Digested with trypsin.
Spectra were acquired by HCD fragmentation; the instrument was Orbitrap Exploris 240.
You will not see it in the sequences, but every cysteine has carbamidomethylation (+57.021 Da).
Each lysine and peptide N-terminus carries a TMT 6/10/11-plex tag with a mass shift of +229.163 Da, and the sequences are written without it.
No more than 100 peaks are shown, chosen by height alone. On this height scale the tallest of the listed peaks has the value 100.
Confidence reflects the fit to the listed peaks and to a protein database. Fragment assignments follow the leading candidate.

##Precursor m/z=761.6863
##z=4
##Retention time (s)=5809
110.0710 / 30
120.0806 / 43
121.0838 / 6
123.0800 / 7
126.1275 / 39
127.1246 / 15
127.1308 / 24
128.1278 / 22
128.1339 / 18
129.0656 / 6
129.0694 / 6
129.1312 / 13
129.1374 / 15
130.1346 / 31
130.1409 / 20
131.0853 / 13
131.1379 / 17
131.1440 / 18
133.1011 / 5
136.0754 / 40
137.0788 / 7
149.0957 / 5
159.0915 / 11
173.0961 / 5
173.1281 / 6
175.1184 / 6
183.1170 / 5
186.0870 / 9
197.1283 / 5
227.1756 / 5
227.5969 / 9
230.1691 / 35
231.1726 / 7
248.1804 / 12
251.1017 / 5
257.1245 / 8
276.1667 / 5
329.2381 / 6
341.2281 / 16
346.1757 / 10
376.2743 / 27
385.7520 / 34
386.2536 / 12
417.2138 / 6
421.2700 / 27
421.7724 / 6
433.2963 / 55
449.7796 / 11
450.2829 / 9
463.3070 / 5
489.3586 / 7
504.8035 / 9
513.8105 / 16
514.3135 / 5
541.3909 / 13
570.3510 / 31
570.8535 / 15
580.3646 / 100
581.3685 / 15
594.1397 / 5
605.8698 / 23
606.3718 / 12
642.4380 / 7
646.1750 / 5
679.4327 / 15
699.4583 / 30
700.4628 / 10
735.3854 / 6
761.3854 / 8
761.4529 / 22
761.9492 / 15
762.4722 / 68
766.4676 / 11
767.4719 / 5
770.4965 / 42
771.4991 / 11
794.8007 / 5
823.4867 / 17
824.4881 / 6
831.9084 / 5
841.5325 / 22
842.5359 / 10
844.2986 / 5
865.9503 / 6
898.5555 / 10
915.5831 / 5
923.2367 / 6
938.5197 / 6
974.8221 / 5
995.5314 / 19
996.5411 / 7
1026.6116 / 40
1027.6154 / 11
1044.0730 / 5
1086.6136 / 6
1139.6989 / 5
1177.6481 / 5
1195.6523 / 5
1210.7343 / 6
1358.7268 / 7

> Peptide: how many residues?
Peptide length = 26 residues.

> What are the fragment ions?
580.3646 y3; 433.2963 y2; 120.0806 immonium F; 770.4965 b6; 1026.6116 b9; 136.0754 immonium Y; 126.1275 tag reporter; 230.1691 intact tag; 130.1346 tag reporter; 699.4583 b5; 376.2743 y1; 127.1308 tag reporter; 841.5325 b7; 128.1278 tag reporter; 130.1409 tag reporter; 128.1339 tag reporter; 131.1440 tag reporter; 823.4867 y6; 131.1379 tag reporter; 127.1246 tag reporter; 581.3685 y3 isotope; 129.1374 tag reporter; 679.4327 y4; 541.3909 b3; 129.1312 tag reporter; 771.4991 b6 isotope; 1027.6154 b9 isotope; 766.4676 y5; 700.4628 b5 isotope; 842.5359 b7 isotope; 898.5555 b8; 186.0870 GQ internal; 257.1245 AGQ internal; 137.0788 immonium Y isotope; 642.4380 b4; 231.1726 intact tag isotope; 329.2381 b1; 129.0656 GA internal; 1210.7343 b11; 824.4881 y6 isotope; 121.0838 immonium F isotope; 1177.6481 y10-NH3; 227.1756 LL internal; 767.4719 y5 isotope; 1139.6989 b10; 251.1017 YS internal

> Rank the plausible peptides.
VLVTGAAGQIAYSLLYSIGNGSVFGK 99%

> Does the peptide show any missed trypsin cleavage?
Missed cleavages: none.